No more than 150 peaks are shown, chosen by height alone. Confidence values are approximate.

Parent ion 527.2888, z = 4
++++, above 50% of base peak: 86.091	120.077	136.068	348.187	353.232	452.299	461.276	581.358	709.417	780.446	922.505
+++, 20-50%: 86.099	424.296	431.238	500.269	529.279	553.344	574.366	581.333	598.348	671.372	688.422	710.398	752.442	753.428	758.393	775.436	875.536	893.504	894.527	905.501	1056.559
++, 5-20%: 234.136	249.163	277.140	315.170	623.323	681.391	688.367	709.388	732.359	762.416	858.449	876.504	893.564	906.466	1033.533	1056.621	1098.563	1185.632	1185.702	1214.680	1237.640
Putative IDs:
1) RPVVEQALYQFSNLLNSK (99%)
Formula: C95H152N26O28; Calculated mass: 2105.1269 Da; Bond coverage: 11 of 17; Protein: Plexin-B2 (PLXNB2, O15031); Location: 1309-1326; Protein's organism: Homo sapiens; Residues whose order the peaks leave open: R1-V3, Y9-Q10, S12-N13, N16-K18
Explained peaks:
348.187	y3+
461.276	y4+
574.366	y5+
775.436	y7+
922.505	y8+
353.232	b3+
452.299	b4+
581.333	b5+
709.388	b6+
780.446	b7+
893.504	b8+
671.372	y6-NH3+
758.393	y7-NH3+
1033.533	y9-NH3+
762.416	b7-H2O+
876.504	b8-NH3+
752.442	a7+
315.170	int(SNL)
86.099	Imm-L/I

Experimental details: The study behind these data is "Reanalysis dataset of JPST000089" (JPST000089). Sample: Homo sapiens. Fibroblast protein digest analysed without prefractionation on a 2 m monolithic silica C18 capillary column, TripleTOF 5600; searched with ProteinPilot, X!Tandem and Comet against UniProt/Swiss-Prot human, 1% FDR by target-decoy. Sample details: strain: TIG-120; material: dermal fibroblast cells. Digestion enzyme: trypsin. Run on TripleTOF 5600.